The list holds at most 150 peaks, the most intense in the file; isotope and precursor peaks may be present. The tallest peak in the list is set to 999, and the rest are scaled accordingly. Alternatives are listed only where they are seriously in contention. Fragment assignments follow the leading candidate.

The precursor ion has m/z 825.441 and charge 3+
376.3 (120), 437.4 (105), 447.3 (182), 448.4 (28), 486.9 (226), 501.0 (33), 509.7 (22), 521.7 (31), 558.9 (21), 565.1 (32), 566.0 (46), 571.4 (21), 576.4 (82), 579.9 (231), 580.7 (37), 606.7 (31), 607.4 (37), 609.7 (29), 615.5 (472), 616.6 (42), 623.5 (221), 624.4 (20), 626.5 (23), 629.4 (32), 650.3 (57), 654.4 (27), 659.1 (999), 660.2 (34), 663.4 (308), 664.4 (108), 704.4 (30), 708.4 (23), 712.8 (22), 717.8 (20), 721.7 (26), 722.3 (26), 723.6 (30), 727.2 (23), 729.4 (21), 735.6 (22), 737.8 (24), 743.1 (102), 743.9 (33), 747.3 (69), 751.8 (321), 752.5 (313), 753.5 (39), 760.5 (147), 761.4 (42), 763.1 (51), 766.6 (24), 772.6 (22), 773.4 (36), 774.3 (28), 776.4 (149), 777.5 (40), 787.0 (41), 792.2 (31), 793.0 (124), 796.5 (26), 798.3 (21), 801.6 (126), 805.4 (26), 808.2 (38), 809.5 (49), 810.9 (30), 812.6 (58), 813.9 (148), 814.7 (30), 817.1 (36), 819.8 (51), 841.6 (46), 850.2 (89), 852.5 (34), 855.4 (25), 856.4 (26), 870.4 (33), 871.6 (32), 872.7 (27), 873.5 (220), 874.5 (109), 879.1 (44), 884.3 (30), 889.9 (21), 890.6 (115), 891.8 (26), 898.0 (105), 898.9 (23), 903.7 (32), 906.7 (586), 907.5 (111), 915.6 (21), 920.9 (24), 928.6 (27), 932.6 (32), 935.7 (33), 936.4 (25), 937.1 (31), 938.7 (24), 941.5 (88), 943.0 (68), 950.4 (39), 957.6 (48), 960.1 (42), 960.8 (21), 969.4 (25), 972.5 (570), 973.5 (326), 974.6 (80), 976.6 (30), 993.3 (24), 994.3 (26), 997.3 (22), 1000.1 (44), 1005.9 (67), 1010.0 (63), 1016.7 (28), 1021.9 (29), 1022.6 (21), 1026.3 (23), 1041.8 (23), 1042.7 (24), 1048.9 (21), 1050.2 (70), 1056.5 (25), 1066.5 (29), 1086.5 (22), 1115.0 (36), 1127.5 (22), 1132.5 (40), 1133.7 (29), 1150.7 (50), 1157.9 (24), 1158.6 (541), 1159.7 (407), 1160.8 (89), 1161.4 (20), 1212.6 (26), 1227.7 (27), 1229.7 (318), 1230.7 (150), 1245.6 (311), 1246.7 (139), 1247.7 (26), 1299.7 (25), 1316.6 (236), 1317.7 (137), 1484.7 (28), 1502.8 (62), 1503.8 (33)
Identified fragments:
376.3,y1 +K[TMT6plex]
447.3,y2 +A
576.4,y3 +E
663.4,y4 +S
776.4,y5 +L
890.6,y6 +N
1229.7,y9 +PNQ
615.5,y9++
1316.6,y10 +S
659.1,y10++
1502.8,y11 +W
751.8,y11++
801.6,y12++ +V
629.4,b4
760.5,b5 +M
873.5,b6 +L
437.4,b6++
972.5,b7 +V
486.9,b7++
1158.6,b8 +W
579.9,b8++
1245.6,b9 +S
623.5,b9++
850.2,b13++
906.7,b14++ +L
743.1,y11-H2O++
855.4,b6-H2O
448.4,y2 iso1
664.4,y4 iso1
761.4,b5 iso1
777.5,y5 iso1
874.5,b6 iso1
891.8,y6 iso1
973.5,b7 iso1
1159.7,b8 iso1
1230.7,y9 iso1
1246.7,b9 iso1
1317.7,y10 iso1
1503.8,y11 iso1
Rank 1: [TMT6plex]-DNLGMLVWSPNQNLSEAK[TMT6plex]
Estimated probability: 0.99
Elemental formula: C103[13C]8H178N26[15N]2O33S | Monoisotopic mass: 2473.3041 Da | Explained intensity: 66% | Cleavages seen: 12 of 17 | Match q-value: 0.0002 | Species: Homo sapiens | Order not fixed by the main ion series: D1-G4, P10-Q12

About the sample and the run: The sample was obtained from Homo sapiens. The protease here was trypsin. Spectra were recorded on Orbitrap Fusion Lumos using CID fragmentation. Fragment masses are of low resolution, good to about 0.5 m/z.